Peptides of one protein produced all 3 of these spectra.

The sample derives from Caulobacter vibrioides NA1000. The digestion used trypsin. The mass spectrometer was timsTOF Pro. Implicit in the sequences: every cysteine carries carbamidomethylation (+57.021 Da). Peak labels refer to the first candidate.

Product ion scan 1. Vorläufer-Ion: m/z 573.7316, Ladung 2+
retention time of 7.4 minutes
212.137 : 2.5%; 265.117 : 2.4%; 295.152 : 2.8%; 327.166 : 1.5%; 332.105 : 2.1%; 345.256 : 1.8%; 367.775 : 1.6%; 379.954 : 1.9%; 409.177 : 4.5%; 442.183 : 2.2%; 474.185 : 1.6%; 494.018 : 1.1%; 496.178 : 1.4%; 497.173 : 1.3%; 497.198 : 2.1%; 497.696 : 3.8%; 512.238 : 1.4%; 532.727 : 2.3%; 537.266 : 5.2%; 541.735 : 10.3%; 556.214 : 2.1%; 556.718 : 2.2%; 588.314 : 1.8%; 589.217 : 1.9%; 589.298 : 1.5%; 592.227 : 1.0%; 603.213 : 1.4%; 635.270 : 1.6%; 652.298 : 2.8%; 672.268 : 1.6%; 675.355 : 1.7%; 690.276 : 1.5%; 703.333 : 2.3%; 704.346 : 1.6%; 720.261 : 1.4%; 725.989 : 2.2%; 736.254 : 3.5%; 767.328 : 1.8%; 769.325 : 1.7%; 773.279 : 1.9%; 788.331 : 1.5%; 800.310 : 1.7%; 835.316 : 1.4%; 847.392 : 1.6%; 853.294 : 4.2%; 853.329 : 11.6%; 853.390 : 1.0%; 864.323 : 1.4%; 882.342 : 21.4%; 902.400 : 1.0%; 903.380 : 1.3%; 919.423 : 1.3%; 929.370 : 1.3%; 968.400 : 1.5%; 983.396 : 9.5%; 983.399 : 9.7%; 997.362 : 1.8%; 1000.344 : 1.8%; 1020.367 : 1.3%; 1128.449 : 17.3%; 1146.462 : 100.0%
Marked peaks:
m/z 409.177: y3
m/z 537.266: y4
m/z 652.298: y5
m/z 767.328: y6
m/z 882.342: y7
m/z 983.399: y8
m/z 265.117: b2
m/z 853.329: b7
m/z 1000.344: b8
m/z 635.270: y5-17
m/z 864.323: y7-18
m/z 835.316: b7-18
m/z 541.735: p-64(2+)
m/z 1146.462: p
m/z 474.185: internal DDDK
Top hit: YTDDDKDM(+15.99)K (almost certain, 99%)

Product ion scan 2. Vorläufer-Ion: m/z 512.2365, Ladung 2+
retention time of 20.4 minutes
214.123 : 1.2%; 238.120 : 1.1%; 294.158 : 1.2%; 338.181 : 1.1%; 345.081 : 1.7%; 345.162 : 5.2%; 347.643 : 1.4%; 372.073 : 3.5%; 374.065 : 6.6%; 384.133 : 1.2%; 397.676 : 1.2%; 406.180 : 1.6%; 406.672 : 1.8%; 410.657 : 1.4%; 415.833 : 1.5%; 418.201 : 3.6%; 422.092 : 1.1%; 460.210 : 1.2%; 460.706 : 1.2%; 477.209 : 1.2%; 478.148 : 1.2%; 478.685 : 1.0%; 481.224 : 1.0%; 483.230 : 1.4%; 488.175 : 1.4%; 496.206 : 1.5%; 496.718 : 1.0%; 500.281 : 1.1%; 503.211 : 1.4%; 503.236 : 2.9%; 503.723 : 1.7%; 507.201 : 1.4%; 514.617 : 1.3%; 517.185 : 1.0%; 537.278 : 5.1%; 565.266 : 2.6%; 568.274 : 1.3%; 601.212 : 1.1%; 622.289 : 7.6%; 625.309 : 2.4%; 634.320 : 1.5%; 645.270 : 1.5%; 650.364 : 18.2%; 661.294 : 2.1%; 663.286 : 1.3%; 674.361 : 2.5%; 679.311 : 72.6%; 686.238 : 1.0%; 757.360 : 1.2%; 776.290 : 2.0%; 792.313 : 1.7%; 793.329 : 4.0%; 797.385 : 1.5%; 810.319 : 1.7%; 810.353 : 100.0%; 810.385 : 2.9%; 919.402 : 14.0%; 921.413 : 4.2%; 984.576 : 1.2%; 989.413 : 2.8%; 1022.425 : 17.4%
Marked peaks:
m/z 418.201: y3
m/z 565.266: y4
m/z 622.289: y5
m/z 679.311: y6
m/z 810.353: y7
m/z 214.123: b2
m/z 345.162: b3
m/z 661.294: y6-18
m/z 793.329: y7-17
m/z 503.236: p-18(2+)
m/z 503.723: p-17(2+)
Top hit: NVMGGFNER (almost certain, 99%)

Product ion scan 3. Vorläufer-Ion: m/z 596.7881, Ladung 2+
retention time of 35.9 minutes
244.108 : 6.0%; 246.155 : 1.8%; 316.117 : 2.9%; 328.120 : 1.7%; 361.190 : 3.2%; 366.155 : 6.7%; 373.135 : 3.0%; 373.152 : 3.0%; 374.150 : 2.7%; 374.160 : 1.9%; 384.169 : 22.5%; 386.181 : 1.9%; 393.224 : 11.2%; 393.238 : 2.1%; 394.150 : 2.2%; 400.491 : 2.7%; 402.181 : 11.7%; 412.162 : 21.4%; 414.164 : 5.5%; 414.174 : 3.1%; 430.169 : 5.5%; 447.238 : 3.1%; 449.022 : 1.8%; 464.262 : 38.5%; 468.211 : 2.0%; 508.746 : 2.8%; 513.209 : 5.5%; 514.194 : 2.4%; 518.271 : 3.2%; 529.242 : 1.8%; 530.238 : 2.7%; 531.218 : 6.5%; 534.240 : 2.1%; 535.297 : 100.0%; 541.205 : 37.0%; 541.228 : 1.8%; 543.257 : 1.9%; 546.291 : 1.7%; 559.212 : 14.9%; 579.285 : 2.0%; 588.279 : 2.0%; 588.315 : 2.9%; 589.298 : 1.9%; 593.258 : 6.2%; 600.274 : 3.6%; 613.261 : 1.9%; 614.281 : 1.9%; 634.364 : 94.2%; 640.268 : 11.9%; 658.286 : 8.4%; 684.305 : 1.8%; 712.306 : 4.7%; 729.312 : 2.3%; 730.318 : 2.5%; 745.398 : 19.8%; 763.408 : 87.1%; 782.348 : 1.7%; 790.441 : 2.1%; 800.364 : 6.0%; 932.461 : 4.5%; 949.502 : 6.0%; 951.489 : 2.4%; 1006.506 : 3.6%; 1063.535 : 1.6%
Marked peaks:
m/z 246.155: y2
m/z 393.224: y3
m/z 464.262: y4
m/z 535.297: y5
m/z 634.364: y6
m/z 763.408: y7
m/z 949.502: y8
m/z 1006.506: y9
m/z 1063.535: y10
m/z 430.169: b4
m/z 559.212: b5
m/z 658.286: b6
m/z 729.312: b7
m/z 800.364: b8
m/z 447.238: y4-17
m/z 518.271: y5-17
m/z 745.398: y7-18
m/z 932.461: y8-17
m/z 412.162: b4-18
m/z 541.205: b5-18
m/z 640.268: b6-18
m/z 782.348: b8-18
m/z 531.218: a5
m/z 588.279: p-17(2+)
m/z 244.108: internal GW
m/z 373.152: internal GWE
Top hit: EGGWEVAAFAR (almost certain, 99%)

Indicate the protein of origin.
TonB-dependent receptor (CCNA_02048, A0A0H3C9P0).

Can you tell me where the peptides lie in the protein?
NVMGGFNER (227-235), YTDDDKDMK (432-440), EGGWEVAAFAR (681-691).

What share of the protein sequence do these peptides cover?
Of 726 residues, they cover 29 (4%).